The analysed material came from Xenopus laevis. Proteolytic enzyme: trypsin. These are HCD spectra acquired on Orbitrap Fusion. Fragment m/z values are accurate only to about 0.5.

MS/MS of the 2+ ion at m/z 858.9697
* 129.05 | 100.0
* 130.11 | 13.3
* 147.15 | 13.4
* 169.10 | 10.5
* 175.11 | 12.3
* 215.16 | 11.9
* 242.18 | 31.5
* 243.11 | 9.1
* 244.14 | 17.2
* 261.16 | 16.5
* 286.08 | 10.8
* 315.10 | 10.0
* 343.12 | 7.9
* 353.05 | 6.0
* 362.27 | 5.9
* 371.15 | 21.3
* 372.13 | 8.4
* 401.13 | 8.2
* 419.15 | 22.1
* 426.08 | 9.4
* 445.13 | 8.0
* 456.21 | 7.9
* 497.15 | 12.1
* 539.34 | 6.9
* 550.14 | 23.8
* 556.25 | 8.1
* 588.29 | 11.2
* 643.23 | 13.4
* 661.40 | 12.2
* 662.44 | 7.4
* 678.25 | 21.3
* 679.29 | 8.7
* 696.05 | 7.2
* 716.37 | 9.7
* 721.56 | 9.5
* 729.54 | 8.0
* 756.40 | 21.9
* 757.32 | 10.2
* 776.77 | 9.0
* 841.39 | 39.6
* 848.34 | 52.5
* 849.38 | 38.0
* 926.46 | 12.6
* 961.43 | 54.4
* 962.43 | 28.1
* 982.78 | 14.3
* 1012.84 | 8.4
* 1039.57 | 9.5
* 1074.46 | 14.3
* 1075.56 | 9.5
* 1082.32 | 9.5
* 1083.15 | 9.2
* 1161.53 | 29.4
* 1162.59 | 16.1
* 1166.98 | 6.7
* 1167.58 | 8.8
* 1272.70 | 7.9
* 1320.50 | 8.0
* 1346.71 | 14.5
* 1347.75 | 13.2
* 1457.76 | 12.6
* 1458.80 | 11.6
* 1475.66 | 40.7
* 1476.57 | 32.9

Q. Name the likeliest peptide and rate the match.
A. LKEGQSIIGLQMGTNK, probability 0.99

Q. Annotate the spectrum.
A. 147.15: y1, 261.16: y2, 362.27: y3, 419.15: y4, 550.14: y5, 678.25: y6, 848.34: y8, 961.43: y9, 1074.46: y10, 1161.53: y11, 1346.71: y13, 1475.66: y14, 242.18: b2, 371.15: b3, 556.25: b5, 643.23: b6, 756.40: b7, 926.46: b9, 1039.57: b10, 1167.58: b11, 129.05: y1-H2O, 244.14: y2-NH3, 401.13: y4-H2O, 1272.70: y12-NH3, 1457.76: y14-H2O, 729.54: y14-H2O++, 353.05: b3-H2O, 539.34: b5-NH3, 343.12: a3, 841.39: a8, 679.29: y6 M+1, 757.32: b7 M+1, 962.43: y9 M+1, 1075.56: y10 M+1, 1162.59: y11 M+1, 1347.75: y13 M+1, 1458.80: y14-H2O M+1, 1476.57: y14 M+1

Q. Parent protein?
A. Transgelin (tagln2.L, A0A1L8FCQ5), residues 165 to 180.

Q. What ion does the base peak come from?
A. Identity of m/z 129.05: y1-H2O - the last residue (K), charge 1+ after loss of water.

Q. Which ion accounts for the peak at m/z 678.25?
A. The annotation at m/z 678.25 is y6, which stands for the last 6 residues (QMGTNK), charge 1+.